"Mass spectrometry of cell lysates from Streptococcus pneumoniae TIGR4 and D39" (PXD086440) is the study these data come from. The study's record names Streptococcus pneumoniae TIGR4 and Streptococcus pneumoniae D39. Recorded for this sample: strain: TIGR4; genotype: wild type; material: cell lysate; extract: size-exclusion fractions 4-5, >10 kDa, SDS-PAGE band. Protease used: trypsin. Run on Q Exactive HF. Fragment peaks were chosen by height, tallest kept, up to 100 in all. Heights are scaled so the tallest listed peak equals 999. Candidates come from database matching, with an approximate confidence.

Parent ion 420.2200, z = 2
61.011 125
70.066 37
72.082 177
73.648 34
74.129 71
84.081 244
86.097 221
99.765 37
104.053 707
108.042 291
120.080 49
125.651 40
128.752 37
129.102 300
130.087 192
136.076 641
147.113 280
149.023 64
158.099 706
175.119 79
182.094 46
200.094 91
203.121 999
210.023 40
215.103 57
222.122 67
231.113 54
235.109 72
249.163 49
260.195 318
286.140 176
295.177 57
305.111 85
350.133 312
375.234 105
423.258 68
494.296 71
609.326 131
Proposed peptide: MVDAYLK
Confidence: 50%
Alternatives: MVDAYIK 50%
The I/L forms fit the peaks equally well.
Labelled peaks for the leading candidate: imm V 72.082, imm K-NH3 84.081, imm L/I 86.097, imm M 104.053, y1-H2O+ 129.102, y1-NH3+ 130.087, imm Y 136.076, y1+ 147.113, a2+ 203.121, int(VD) 215.103, b2+ 231.113, int(AY) 235.109, y2+ 260.195, int(VDA) 286.140, int(DAY) 350.133, y3+ 423.258, y4+ 494.296, y5+ 609.326